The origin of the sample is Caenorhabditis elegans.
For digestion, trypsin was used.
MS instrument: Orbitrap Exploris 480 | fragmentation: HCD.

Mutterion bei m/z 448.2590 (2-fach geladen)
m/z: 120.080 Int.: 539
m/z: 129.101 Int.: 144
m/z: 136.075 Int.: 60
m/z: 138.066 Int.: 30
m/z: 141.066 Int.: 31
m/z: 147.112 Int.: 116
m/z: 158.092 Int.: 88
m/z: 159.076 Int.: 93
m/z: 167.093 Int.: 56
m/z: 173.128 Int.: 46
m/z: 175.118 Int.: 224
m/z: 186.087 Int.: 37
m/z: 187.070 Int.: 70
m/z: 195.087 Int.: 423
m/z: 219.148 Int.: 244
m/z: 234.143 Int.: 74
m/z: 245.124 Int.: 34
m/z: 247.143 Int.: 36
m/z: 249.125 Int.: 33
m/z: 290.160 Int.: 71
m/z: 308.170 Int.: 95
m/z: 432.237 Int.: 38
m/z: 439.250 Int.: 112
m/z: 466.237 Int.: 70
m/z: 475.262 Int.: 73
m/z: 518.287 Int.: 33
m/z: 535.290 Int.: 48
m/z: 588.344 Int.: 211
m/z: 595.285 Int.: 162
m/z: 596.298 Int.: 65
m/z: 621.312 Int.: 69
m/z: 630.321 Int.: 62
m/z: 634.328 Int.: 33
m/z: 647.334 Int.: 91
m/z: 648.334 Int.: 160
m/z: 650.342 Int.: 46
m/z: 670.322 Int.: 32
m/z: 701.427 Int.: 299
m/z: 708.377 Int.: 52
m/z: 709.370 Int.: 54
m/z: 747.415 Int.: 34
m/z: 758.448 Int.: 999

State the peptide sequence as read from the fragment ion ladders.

Precursor at m/z 448.2590 and 2+, hence neutral mass 894.503 Da.

Here is the y series, read from the C-terminus and starting from water plus a proton (19.018):
y1 175.118: +156.100 = R
y ion 475.262: +300.144 = an unread stretch
y ion 588.344: +113.082 = L/I
y ion 701.427: +113.083 = L/I
y ion 758.448: +57.021 = G
Gap between the last y ion and the whole peptide (MH+): 137.06 = H

b series read N-terminus first; origin at a proton (1.007):
b2 195.087: +194.080 = a gap (could be G + H, in either order)
b3 308.170: +113.083 = L/I
b5 535.290: +227.120 = a gap (could be A + R, or L/I + N, or Q + V, in either order)
Subtract the last b ion from the whole peptide (MH+, less water): 342.21 = an unread stretch

b 535.290 plus y 475.262 differs from the neutral mass plus two protons by 114.03 = N
b 535.290 plus y 175.118 differs from the neutral mass plus two protons by 186.11 = a gap (could be S + V, in either order)

These singly charged ions give only part of the sequence: HGLLN{186.11}R. Leu and Ile weigh the same, so both are written L.

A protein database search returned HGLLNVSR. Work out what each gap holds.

186.11 = VS (calculated 186.100)
Whole peptide: calculated 894.504 Da, measured 894.503.

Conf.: confident
Ion assignments: 158.092 [y_1-NH3], 167.093 [a_2], 175.118 [y_1], 195.087 [b_2], 245.124 [y_2-NH3], 290.160 [b_3-H2O], 308.170 [b_3], 439.250 [p-H2O^2], 475.262 [y_4], 535.290 [b_5], 588.344 [y_5], 701.427 [y_6], 758.448 [y_7]